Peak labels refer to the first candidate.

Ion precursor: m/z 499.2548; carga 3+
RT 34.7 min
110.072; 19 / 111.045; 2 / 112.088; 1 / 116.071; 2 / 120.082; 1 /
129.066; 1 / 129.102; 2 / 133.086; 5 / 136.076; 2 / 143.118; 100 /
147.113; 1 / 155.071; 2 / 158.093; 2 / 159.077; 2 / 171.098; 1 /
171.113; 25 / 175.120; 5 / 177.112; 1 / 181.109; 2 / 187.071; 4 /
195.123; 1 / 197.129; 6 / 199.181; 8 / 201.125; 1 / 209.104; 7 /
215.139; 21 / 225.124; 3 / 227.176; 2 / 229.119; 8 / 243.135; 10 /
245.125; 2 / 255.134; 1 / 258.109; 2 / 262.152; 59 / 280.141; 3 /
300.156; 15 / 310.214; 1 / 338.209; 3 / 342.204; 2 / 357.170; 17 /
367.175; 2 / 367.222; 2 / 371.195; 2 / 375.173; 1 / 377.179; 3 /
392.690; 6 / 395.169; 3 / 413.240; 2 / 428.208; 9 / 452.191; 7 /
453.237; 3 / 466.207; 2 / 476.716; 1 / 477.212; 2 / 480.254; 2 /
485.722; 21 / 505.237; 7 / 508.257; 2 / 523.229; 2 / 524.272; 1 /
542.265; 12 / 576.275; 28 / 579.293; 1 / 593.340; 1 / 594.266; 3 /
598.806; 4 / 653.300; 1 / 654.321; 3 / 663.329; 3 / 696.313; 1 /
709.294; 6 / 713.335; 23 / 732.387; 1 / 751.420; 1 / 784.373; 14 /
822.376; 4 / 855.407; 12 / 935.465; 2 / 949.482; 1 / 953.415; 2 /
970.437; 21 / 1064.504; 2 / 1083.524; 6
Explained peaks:
175.120 y1
262.152 y2
377.179 y3
505.237 y4
576.275 y5
713.335 y6
357.170 y6++
784.373 y7
392.690 y7++
855.407 y8
428.208 y8++
970.437 y9
485.722 y9++
1083.524 y10
542.265 y10++
598.806 y11++
663.329 y12++
171.113 b2
300.156 b3
413.240 b4
158.093 y1-NH3
245.125 y2-NH3
696.313 y6-NH3
953.415 y9-NH3
476.716 y9-H2O++
477.212 y9-NH3++
654.321 y12-H2O++
143.118 a2
159.077 int. DA-CO
181.109 int. AH-CO
187.071 int. DA
199.181 int. LI-CO
201.125 int. ID-CO
209.104 int. AH
215.139 int. LE-CO
225.124 int. LE-H2O
227.176 int. LI
229.119 int. ID
243.135 int. LE
258.109 int. DAA
280.141 int. AAH
342.204 int. LID
371.195 int. IDAA
395.169 int. DAAH
452.191 int. HAQD
110.072 Imm-H
112.088 Imm-R-NH3
Potential peptides:
1. GLELIDAAHAQDSR | weak, 50%
2. GIELIDAAHAQDSR | weak, 50%

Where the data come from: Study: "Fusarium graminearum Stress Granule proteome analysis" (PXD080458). Source species: Fusarium graminearum. The study characterises heat shock-induced stress granule-like structures in the wheat pathogen Fusarium graminearum, using purification followed by RNA-seq and proteomics. Proteins in the stress granule-enriched fraction were compared with whole-cell lysate under heat shock to find putative stress granule components, such as the mRNA export factor FgYra1. Conditions of this sample: extract: stress granule-enriched fraction. Peptides were produced with trypsin as the protease. Spectra were acquired on Q Exactive.